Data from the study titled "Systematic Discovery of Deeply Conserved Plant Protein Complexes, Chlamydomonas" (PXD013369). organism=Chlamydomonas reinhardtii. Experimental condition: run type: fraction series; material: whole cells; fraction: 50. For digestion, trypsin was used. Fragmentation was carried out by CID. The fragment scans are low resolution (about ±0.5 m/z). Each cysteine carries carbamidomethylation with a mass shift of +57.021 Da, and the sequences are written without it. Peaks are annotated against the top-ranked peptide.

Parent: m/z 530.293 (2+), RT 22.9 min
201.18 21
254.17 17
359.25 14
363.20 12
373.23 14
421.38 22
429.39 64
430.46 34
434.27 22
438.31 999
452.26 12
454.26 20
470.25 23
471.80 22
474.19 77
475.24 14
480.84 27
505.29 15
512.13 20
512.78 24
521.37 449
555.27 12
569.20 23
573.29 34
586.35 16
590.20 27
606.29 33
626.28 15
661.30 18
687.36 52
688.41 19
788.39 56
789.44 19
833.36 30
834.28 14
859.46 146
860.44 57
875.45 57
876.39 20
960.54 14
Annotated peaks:
359.25 → y3 +IAR
474.19 → y4 +D
573.29 → y5 +V
687.36 → y6 +N
788.39 → y7 +T
859.46 → y8 +A
480.84 → y9²⁺ +T
201.18 → b2 +VT
373.23 → b4 +AT
471.80 → y9-H2O²⁺
254.17 → b3-H2O
470.25 → b5-NH3
569.20 → b6-NH3
521.37 → precursor-H2O²⁺
475.24 → y4 iso1
688.41 → y6 iso1
789.44 → y7 iso1
860.44 → y8 iso1
ID: VTATNVDIAR
Probability: 99%
Modified residues: none
Monoisotopic mass: 1058.5720 Da
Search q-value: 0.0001
Protein: Proteasome subunit alpha type (CHLRE_17g724350v5, A8J6K9)
Location: 212-221
Neutral mass: 1058.571 Da
Stretches of unproven order: I8-R10